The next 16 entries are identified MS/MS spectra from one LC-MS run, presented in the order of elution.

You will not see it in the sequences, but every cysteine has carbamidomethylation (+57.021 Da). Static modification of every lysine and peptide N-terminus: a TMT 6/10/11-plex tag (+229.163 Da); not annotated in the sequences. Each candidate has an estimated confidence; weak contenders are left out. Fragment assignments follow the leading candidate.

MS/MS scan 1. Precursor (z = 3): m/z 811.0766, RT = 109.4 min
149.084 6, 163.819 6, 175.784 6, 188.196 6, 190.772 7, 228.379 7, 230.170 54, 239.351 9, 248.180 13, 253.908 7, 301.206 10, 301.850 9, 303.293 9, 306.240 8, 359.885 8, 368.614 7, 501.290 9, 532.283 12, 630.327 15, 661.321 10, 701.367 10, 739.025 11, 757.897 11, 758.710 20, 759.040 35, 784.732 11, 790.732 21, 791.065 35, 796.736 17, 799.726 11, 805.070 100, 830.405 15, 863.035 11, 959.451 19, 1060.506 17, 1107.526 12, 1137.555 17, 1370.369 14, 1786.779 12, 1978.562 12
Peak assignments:
ion	m/z
y5	532.283
y6 +E	661.321
b1 +A	301.206
b3 +AE	501.290
b4 +E	630.327
b5 +A	701.367
b6 +E	830.405
b7 +E	959.451
prec-NH3^3+	805.070
whole tag	230.170
Proposed sequence: AAEEAEEARVQAEREAAQSR isolated at M+1
Estimated confidence: probable, 90%
Cleavages seen: 8 of 19
Organism: Homo sapiens
Measured neutral mass: 2430.208 Da (M+1 peak)

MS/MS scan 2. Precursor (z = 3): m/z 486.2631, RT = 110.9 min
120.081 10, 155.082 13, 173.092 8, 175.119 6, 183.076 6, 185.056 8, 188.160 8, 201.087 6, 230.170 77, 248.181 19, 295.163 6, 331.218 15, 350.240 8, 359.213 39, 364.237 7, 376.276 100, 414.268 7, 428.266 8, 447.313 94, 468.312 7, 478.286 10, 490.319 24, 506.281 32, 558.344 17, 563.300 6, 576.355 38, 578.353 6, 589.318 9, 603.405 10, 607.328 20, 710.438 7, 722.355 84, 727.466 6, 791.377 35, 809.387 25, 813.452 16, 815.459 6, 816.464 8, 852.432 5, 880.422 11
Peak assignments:
ion	m/z
y1 +K	376.276
y2 +A	447.313
y3 +E	576.355
b1 +E	359.213
b2 +F	506.281
b3 +T	607.328
b4 +D	722.355
b5 +S	809.387
b6 +A	880.422
y3-H2O	558.344
b3-H2O	589.318
b5-H2O	791.377
a1	331.218
a2	478.286
a6	852.432
int AE-CO	173.092
int AE-H2O	183.076
int AE	201.087
imm. F	120.081
whole tag	230.170
Proposed sequence: EFTDSAEAK isolated at M+1
Estimated confidence: secure, 99%
Cleavages seen: 8 of 8
Organism: Homo sapiens
Measured neutral mass: 1455.767 Da (M+1 peak)

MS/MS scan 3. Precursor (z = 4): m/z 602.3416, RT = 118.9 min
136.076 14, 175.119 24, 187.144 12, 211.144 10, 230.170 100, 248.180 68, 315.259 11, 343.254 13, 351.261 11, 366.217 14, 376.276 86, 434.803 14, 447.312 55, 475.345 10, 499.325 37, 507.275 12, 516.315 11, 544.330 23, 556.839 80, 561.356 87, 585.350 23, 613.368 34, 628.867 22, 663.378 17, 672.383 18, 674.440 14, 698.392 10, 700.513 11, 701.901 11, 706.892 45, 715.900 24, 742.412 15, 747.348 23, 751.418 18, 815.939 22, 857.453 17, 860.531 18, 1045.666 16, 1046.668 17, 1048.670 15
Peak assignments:
ion	m/z
y1 +K	376.276
y2 +A	447.312
y3 +N	561.356
y4 +L	674.440
b2 +KL	700.513
b4^2+ +PA	434.803
b5^2+ +E	499.325
b6^2+ +N[Deamidated]	556.839
b7^2+ +G	585.350
b8^2+ +S	628.867
b9^2+ +S	672.383
b10^2+ +S	715.900
b11^2+ +A	751.418
b12^2+ +E	815.939
y3-NH3	544.330
b9-H2O^2+	663.378
b10-H2O^2+	706.892
b11-H2O^2+	742.412
b13-H2O^2+	857.453
int LP	211.144
whole tag	230.170
Proposed sequence: KLPAEN[Deamidated]GSSSAETLNAK isolated at M+1
Estimated confidence: probable, 90%
Cleavages seen: 14 of 16
Organism: Homo sapiens
Measured neutral mass: 2405.337 Da (M+1 peak)

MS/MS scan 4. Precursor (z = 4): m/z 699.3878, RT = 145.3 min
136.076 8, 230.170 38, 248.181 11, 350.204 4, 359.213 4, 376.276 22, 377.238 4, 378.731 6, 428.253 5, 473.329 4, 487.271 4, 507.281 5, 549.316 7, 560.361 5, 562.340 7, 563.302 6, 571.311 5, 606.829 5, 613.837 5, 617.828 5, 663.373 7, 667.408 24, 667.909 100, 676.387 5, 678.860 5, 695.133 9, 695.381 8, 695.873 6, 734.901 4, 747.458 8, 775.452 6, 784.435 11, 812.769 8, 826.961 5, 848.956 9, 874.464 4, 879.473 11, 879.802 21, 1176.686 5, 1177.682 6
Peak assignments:
ion	m/z
y1 +K	376.276
y3 +GE	562.340
y4^2+ +H	350.204
y5^2+ +R	428.253
y7^2+ +IE	549.316
y8^2+ +E	613.837
y10^2+ +LE	734.901
y12^2+ +AL	826.961
b1 +E	359.213
b2 +Q	487.271
b4^2+ +LR	378.731
b6^2+ +QE	507.281
b7^2+ +Q	571.311
b8^2+ +A	606.829
b9^2+ +L	663.373
b11^2+ +LE	784.435
b12^2+ +E	848.956
whole tag	230.170
Proposed sequence: EQLRQEQALLEEIERHGEK isolated at M+1
Estimated confidence: secure, 99%
Cleavages seen: 13 of 18
Organism: Homo sapiens
Measured neutral mass: 2793.522 Da (M+1 peak)

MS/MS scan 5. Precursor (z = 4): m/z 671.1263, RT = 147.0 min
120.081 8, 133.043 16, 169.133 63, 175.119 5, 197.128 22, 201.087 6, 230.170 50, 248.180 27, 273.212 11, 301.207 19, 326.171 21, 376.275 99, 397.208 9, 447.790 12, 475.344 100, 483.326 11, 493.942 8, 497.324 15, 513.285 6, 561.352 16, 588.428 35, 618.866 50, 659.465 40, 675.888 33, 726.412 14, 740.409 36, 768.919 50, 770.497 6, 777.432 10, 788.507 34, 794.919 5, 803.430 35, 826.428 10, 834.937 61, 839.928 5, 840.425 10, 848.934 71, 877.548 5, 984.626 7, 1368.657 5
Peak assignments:
ion	m/z
y1 +K	376.275
y2 +V	475.344
y3 +L	588.428
y4 +A	659.465
y5 +E	788.507
y7 +PV	984.626
b1 +A	301.207
b6^2+	447.790
b7^2+ +V	497.324
b8^2+ +Q	561.352
b9^2+ +D	618.866
b10^2+ +N	675.888
b11^2+ +E	740.409
b12^2+ +G	768.919
b13^2+ +C	848.934
y5-H2O	770.497
b6-NH3	877.548
b13-H2O^2+	839.928
b13-NH3^2+	840.425
a1	273.212
int PV-CO	169.133
int PV	197.128
int EA	201.087
int PVE	326.171
int PVEA	397.208
imm. C(cam)	133.043
whole tag	230.170
Proposed sequence: APLRVQVQDNEGCPVEALVK isolated at M+1
Estimated confidence: secure, 99%
Cleavages seen: 14 of 19
Organism: Homo sapiens
Measured neutral mass: 2680.476 Da (M+1 peak)

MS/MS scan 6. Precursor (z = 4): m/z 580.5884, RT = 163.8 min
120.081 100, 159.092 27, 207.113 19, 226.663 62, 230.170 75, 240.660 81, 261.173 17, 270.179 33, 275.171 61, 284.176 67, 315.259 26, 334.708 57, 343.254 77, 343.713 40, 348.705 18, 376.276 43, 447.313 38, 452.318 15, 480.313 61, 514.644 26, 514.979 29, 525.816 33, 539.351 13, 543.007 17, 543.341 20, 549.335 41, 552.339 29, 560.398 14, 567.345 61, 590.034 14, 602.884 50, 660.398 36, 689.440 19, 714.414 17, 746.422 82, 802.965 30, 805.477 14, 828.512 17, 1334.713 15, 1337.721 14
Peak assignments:
ion	m/z
y1 +K	376.276
y2 +A	447.313
y3 +L	560.398
y4 +E	689.440
y8^2+	602.884
y9^2+ +D	660.398
y11^2+ +GD	746.422
y12^2+ +L	802.965
b1 +L	343.254
b2 +H	480.313
b2^2+	240.660
b3 +S	567.345
b3^2+	284.176
b4 +F	714.414
y5-NH3	828.512
b3-H2O	549.335
b3-H2O^2+	275.171
b4-H2O^2+	348.705
a1	315.259
a2	452.318
a3	539.351
imm. F	120.081
whole tag	230.170
Proposed sequence: LHSFLGDDVFLRELAK isolated at M+1
Estimated confidence: secure, 99%
Cleavages seen: 11 of 15
Organism: Homo sapiens
Measured neutral mass: 2318.324 Da (M+1 peak)

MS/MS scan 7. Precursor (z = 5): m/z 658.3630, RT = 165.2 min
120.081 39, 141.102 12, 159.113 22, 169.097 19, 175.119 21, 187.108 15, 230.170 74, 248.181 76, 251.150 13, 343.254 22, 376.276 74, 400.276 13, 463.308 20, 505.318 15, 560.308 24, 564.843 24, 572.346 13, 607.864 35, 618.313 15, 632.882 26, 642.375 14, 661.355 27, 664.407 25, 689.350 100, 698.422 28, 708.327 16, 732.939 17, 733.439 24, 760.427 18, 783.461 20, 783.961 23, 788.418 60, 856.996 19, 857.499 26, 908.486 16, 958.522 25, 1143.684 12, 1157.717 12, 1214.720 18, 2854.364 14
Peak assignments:
ion	m/z
y1 +K	376.276
y7	1143.684
y7^2+	572.346
y8 +A	1214.720
y8^2+	607.864
y9^2+ +L	664.407
y10^2+ +H	732.939
y11^2+ +T	783.461
y12^2+ +F	856.996
b1 +L	343.254
b2 +G	400.276
b3 +C	560.308
b4 +E	689.350
b5 +V	788.418
b7 +LG	958.522
a4	661.355
a5	760.427
int VS-CO	159.113
int VS-H2O	169.097
int VS	187.108
int HL	251.150
imm. F	120.081
whole tag	230.170
y10^2+ isotope	733.439
y11^2+ isotope	783.961
y12^2+ isotope	857.499
Proposed sequence: LGCEVLGVSVDSQFTHLAWINTPRK isolated at M+2
Estimated confidence: secure, 98%
Cleavages seen: 13 of 24
Organism: Homo sapiens
Measured neutral mass: 3286.779 Da (M+2 peak)

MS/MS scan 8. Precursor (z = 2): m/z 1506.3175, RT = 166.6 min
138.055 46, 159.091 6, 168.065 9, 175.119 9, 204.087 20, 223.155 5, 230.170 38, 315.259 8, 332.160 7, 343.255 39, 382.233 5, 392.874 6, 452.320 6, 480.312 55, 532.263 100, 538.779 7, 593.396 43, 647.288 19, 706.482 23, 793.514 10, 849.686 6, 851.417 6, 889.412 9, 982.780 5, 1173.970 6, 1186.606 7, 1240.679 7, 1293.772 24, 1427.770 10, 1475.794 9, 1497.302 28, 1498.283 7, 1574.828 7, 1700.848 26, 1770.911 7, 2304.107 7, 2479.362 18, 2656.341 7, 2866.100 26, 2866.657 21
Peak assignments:
ion	m/z
y1 +R	175.119
y4 +WNG	532.263
y5 +D	647.288
y7 +LE	889.412
b1 +I	343.255
b2 +H	480.312
b3 +L	593.396
b4 +I	706.482
b5 +S	793.514
b10	1293.772
b20	2479.362
y14-NH3	1700.848
a1	315.259
a2	452.320
prec-NH3^2+	1497.302
int PYA	332.160
imm. W	159.091
whole tag	230.170
Proposed sequence: IHLISTQSAIPYALRVELEDWNGR isolated at M+1
Estimated confidence: probable, 90%
Cleavages seen: 10 of 23
Organism: Homo sapiens
Measured neutral mass: 3010.620 Da (M+1 peak)

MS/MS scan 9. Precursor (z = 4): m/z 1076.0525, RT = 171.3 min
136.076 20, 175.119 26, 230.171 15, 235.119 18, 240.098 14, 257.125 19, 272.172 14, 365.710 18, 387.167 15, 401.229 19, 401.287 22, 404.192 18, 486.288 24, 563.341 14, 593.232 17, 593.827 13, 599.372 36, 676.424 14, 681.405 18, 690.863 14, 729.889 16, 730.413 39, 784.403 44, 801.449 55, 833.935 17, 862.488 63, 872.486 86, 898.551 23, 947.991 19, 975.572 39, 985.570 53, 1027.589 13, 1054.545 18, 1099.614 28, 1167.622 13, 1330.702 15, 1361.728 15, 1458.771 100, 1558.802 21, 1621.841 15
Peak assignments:
ion	m/z
y1 +R	175.119
y3 +LI	401.287
y7	898.551
y8 +E	1027.589
y11 +GNY	1361.728
y12 +P	1458.771
y12^2+	729.889
y13 +Y	1621.841
b2 +QQ	486.288
b3 +I	599.372
b4 +M	730.413
b5 +A	801.449
b6 +A	872.486
b7 +L	985.570
b8 +N	1099.614
int QQ	257.125
int QFQ	404.192
imm. Y	136.076
whole tag	230.171
Proposed sequence: QQIMAALNSQTAVQFQQYAAQQYPGNYEQQQILIR isolated at M+2
Estimated confidence: probable, 85%
Other candidates: something else (outside chance, 15%)
Cleavages seen: 14 of 34
Organism: Homo sapiens
Measured neutral mass: 4300.181 Da (M+2 peak)

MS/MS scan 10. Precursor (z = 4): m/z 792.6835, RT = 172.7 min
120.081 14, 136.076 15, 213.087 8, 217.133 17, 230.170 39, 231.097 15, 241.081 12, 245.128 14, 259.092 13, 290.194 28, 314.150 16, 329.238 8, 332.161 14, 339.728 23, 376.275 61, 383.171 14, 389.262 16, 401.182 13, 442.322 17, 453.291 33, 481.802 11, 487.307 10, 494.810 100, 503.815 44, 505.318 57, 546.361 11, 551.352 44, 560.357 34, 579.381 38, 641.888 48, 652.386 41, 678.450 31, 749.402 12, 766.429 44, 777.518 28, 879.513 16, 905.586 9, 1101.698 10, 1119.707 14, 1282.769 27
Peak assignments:
ion	m/z
y1 +K	376.275
y2 +E	505.318
y3 +F	652.386
y4 +N	766.429
y5 +L	879.513
b1 +V	329.238
b2 +L	442.322
b3 +H	579.381
b3^2+	290.194
b4 +V	678.450
b4^2+	339.728
b5 +V	777.518
b5^2+	389.262
b6^2+ +Q	453.291
b7^2+ +T	503.815
b8 +L	1119.707
b8^2+	560.357
b9 +Y	1282.769
b9^2+	641.888
y2-H2O	487.307
y4-NH3	749.402
b7-H2O^2+	494.810
b8-H2O	1101.698
b8-H2O^2+	551.352
int TE-H2O	213.087
int PF-CO	217.133
int TE	231.097
int EE-H2O	241.081
int PF	245.128
int EE	259.092
int PFS-H2O	314.150
int PFS	332.161
imm. F	120.081
imm. Y	136.076
whole tag	230.170
Proposed sequence: VLHVVQTLYPFSSVTEEELNFEK isolated at M+1
Estimated confidence: secure, 99%
Cleavages seen: 14 of 22
Organism: Homo sapiens
Measured neutral mass: 3166.705 Da (M+1 peak)

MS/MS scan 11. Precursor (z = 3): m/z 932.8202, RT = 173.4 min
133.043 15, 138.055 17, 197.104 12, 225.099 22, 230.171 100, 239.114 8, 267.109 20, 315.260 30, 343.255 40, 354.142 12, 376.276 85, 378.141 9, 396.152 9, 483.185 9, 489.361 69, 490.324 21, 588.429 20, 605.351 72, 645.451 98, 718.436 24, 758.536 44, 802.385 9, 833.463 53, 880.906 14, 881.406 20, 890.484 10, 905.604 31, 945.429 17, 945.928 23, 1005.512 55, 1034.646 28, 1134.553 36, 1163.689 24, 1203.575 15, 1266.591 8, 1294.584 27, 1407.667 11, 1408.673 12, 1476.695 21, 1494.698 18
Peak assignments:
ion	m/z
y1 +K	376.276
y2 +L	489.361
y3 +V	588.429
y4 +G	645.451
y5 +L	758.536
y6 +F	905.604
y7 +E	1034.646
y8 +E	1163.689
b1 +I	343.255
b2 +F	490.324
b3 +D	605.351
b4 +L	718.436
b5 +D	833.463
b6 +G	890.484
b7 +D	1005.512
b8 +E	1134.553
b9 +C	1294.584
b10 +L	1407.667
b11 +S	1494.698
b13^2+ +HE	880.906
b14^2+ +E	945.429
b11-H2O	1476.695
a1	315.260
a9	1266.591
int SH-CO	197.104
int SH	225.099
int HE-CO	239.114
int HE	267.109
int SHE	354.142
int HEE-H2O	378.141
int HEE	396.152
int SHEE	483.185
imm. C(cam)	133.043
whole tag	230.171
b13^2+ isotope	881.406
b14^2+ isotope	945.928
b10 isotope	1408.673
Proposed sequence: IFDLDGDECLSHEEFLGVLK isolated at M+2
Estimated confidence: secure, 99%
Cleavages seen: 19 of 19
Organism: Homo sapiens
Measured neutral mass: 2795.439 Da (M+2 peak)

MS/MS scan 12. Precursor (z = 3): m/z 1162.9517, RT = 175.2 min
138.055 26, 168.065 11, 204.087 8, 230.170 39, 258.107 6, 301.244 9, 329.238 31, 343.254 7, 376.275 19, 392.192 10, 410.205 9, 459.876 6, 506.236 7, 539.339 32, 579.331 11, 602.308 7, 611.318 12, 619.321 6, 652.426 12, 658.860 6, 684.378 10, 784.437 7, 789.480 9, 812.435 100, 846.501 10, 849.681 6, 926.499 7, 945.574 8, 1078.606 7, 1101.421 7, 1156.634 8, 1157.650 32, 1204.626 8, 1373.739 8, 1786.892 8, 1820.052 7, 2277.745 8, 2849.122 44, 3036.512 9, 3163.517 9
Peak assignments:
ion	m/z
y1 +K	376.275
y2 +Y	539.339
y3 +L	652.426
y4 +H	789.480
y5 +G	846.501
y6 +V	945.574
y8 +PD	1157.650
y8^2+	579.331
b1 +V	329.238
b4 +PEE	684.378
b5 +Q	812.435
a1	301.244
a5	784.437
int EQ	258.107
int PPNT	410.205
int PDVGH	506.236
int PDVGHL	619.321
whole tag	230.170
Proposed sequence: VPEEQPPNTLIGSLAADYGFPDVGHLYK isolated at M+1
Estimated confidence: probable, 90%
Cleavages seen: 10 of 27
Organism: Homo sapiens
Measured neutral mass: 3485.833 Da (M+1 peak)

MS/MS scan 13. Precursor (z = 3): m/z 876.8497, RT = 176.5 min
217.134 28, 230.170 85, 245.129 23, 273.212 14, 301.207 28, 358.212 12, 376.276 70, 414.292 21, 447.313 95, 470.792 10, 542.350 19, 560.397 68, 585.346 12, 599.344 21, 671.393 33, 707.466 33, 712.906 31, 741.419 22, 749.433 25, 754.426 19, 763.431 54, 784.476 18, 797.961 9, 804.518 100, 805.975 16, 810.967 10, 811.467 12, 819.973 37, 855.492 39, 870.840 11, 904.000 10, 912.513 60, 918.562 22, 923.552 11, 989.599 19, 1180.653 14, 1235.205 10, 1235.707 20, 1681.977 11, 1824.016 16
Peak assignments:
ion	m/z
y1 +K	376.276
y2 +A	447.313
y3 +L	560.397
y4 +F	707.466
y5 +P	804.518
y6 +N	918.562
y7 +A	989.599
b1 +A	301.207
b2 +L	414.292
b3 +Q	542.350
b4 +E	671.393
b5 +L	784.476
b6^2+ +R	470.792
b8^2+ +QE	599.344
b10^2+ +LN	712.906
b11^2+ +T	763.431
b12^2+ +L	819.973
b13^2+ +A	855.492
b14 +N	1824.016
b14^2+	912.513
b6-NH3	923.552
b8-NH3	1180.653
b11-H2O^2+	754.426
b12-H2O^2+	810.967
b12-NH3^2+	811.467
b14-NH3^2+	904.000
a1	273.212
prec-NH3^3+	870.840
int PF-CO	217.134
int PF	245.129
int PFL	358.212
whole tag	230.170
Proposed sequence: ALQELRQELNTLANPFLAK isolated at M+1
Estimated confidence: secure, 99%
Cleavages seen: 16 of 18
Organism: Homo sapiens
Measured neutral mass: 2627.527 Da (M+1 peak)

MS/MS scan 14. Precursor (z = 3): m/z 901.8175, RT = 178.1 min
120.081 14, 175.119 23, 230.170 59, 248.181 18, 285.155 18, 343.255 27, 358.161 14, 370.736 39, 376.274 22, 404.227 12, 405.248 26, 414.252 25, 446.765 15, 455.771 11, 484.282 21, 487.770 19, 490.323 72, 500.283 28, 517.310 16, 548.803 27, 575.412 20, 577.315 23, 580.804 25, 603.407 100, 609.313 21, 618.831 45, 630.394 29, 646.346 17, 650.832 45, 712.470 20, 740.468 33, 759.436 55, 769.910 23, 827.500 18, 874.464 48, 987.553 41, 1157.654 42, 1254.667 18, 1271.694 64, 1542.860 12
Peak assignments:
ion	m/z
y1 +R	175.119
y3 +QT	404.227
y4 +L	517.310
y5 +L	630.394
y6 +E	759.436
y7 +D	874.464
y8 +L	987.553
y10 +GL	1157.654
y11 +N	1271.694
y14 +GTI	1542.860
b1 +L	343.255
b2 +F	490.323
b3 +I	603.407
b4 +H	740.468
b4^2+	370.736
b5 +S	827.500
b5^2+	414.252
b6^2+ +M[Oxidation]	487.770
b8^2+ +GE	580.804
b9^2+ +G	609.313
y4-NH3	500.283
y11-NH3	1254.667
b5-H2O^2+	405.248
b10-H2O^2+	650.832
a3	575.412
a4	712.470
int ING	285.155
int LDE	358.161
imm. F	120.081
whole tag	230.170
Proposed sequence: LFIHSM[Oxidation]GEGTINGLLDELLQTR isolated at M+1
Estimated confidence: secure, 99%
Cleavages seen: 17 of 21
Organism: Homo sapiens
Measured neutral mass: 2702.431 Da (M+1 peak)

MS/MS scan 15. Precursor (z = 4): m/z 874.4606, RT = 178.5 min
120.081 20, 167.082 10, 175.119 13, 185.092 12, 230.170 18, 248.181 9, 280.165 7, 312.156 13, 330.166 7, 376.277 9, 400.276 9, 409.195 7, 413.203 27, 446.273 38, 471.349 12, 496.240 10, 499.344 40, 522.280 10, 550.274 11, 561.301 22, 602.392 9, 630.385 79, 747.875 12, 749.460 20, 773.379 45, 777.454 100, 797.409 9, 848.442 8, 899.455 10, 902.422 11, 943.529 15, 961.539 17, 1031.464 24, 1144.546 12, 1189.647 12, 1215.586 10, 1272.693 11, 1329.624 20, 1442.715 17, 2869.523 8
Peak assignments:
ion	m/z
y1 +R	175.119
y4 +SLA	446.273
y5 +D	561.301
y7 +PD	773.379
y8 +E	902.422
y9 +E	1031.464
y10 +I	1144.546
y11 +A	1215.586
y12 +N	1329.624
y13 +L	1442.715
b2 +LG	400.276
b3 +V	499.344
b4 +M	630.385
b5 +F	777.454
b7 +PS	961.539
b9 +LD	1189.647
b7-H2O	943.529
b10-H2O	1272.693
a3	471.349
a4	602.392
a5	749.460
int PS-H2O	167.082
int PS	185.092
int LDT-H2O	312.156
int LDT	330.166
int PSLD	413.203
imm. F	120.081
whole tag	230.170
Proposed sequence: LGVMFPSLDTLVLANNHLNAIEEPDDSLAR isolated at M+1
Estimated confidence: probable, 95%
Cleavages seen: 16 of 29
Organism: Homo sapiens
Measured neutral mass: 3493.813 Da (M+1 peak)

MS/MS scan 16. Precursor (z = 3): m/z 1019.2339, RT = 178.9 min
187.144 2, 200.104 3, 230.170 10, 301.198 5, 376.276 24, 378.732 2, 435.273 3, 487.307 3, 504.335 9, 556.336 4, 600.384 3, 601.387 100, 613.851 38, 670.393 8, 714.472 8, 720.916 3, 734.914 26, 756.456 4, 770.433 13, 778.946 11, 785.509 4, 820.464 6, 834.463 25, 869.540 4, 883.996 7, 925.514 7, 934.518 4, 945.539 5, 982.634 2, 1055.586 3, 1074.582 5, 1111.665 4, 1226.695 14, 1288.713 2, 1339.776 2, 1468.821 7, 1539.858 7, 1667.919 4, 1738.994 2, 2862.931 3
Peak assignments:
ion	m/z
y1 +K	376.276
y2 +Q	504.335
y3 +P	601.387
y3^2+	301.198
y4 +I	714.472
y5 +A	785.509
y6 +C	945.539
y7 +E	1074.582
y9 +TL	1288.713
b4	756.456
b4^2+	378.732
b5 +I	869.540
b5^2+	435.273
b7 +IE	1111.665
b7^2+	556.336
b8 +D	1226.695
b8^2+	613.851
b9 +L	1339.776
b9^2+	670.393
b10 +E	1468.821
b10^2+	734.914
b11 +A	1539.858
b11^2+	770.433
b12 +Q	1667.919
b12^2+	834.463
b13^2+ +V	883.996
b14^2+ +T	934.518
b16^2+ +LE	1055.586
y2-NH3	487.307
b14-H2O^2+	925.514
int AQ	200.104
whole tag	230.170
Proposed sequence: RIQEIIEDLEAQVTLECAIPQK isolated at M+1
Estimated confidence: secure, 99%
Cleavages seen: 17 of 21
Organism: Homo sapiens
Measured neutral mass: 3054.680 Da (M+1 peak)

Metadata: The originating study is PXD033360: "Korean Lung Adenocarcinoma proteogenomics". Sample origin: Homo sapiens. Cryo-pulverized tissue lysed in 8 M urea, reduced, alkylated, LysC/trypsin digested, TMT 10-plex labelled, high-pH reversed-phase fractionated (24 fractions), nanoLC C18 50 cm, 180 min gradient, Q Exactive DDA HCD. The sample: material: lung tissue; clinical group: never-smoker lung adenocarcinoma without EGFR or ALK alteration; extract: tryptic peptides, high-pH reversed-phase fraction, global proteome; fraction: 19. The digestion used trypsin. The mass spectrometer used was Q Exactive, with HCD as the fragmentation method.